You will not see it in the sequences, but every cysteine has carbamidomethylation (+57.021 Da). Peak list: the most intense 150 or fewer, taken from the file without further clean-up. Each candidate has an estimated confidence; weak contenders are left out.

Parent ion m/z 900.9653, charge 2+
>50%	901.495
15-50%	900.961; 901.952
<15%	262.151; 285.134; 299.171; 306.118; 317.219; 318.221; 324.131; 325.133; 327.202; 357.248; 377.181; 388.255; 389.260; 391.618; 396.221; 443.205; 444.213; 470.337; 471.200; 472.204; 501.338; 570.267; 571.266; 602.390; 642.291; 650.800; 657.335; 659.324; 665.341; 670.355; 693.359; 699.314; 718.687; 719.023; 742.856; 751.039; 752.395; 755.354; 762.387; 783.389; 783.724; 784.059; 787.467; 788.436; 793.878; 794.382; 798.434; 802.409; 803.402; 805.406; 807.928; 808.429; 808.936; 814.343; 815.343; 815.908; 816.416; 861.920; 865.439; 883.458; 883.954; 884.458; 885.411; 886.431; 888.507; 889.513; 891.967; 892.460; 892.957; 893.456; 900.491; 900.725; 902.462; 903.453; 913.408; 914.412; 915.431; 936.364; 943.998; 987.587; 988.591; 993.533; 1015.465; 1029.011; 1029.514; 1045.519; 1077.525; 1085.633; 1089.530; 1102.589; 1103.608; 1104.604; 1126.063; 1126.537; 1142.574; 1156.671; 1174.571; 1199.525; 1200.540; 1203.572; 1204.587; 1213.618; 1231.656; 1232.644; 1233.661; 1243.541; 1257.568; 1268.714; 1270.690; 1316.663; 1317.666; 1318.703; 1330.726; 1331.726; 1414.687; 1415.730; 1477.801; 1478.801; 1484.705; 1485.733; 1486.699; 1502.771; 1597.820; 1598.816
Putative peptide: ADHFVEDVTGQTLALGK
Chance of being right: 90%
PTMs: none; Explained intensity: 38%; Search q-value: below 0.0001; Protein: Iron compound ABC transporter, periplasmic iron compound-binding protein (MXAN_6000, Q1CZN8); Location: 130-146; Species: Myxococcus xanthus; Observed mass: 1799.916 Da; Order not fixed by the main ion series: G10-Q11, L15-K17
Peak assignments: 285.134 int. HF, 306.118 b3-H2O, 317.219 y3, 318.221 y3 iso1, 324.131 b3, 325.133 b3 iso1, 388.255 y4, 389.260 y4 iso1, 443.205 a4, 471.200 b4, 472.204 b4 iso1, 501.338 y5, 570.267 b5, 571.266 b5 iso1, 602.390 y6, 642.291 b12-NH3++, 650.800 b12++, 699.314 b6, 742.856 b14++, 787.467 y8, 807.928 y15++, 808.429 y15++ iso1, 808.936 y15++ iso2, 814.343 b7, 815.343 b7 iso1, 865.439 y16++, 885.411 a8, 888.507 y9, 889.513 y9 iso1, 891.967 p-H2O++, 892.460 p-NH3++, 892.957 p-NH3++ iso1, 893.456 p-NH3++ iso2, 900.961 p++, 913.408 b8, 914.412 b8 iso1, 987.587 y10, 988.591 y10 iso1, 1199.525 b11, 1231.656 y12, 1330.726 y13, 1331.726 y13 iso1, 1477.801 y14, 1478.801 y14 iso1, 1484.705 b14, 1597.820 y15-NH3, 1598.816 y15-NH3 iso1

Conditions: The sample analysed here came from Myxococcus xanthus DK 1622. The sample: strain: DK1622 background; material: cells. The enzyme used for digestion was trypsin. Fragment spectra were generated by HCD and measured on Orbitrap Exploris 480.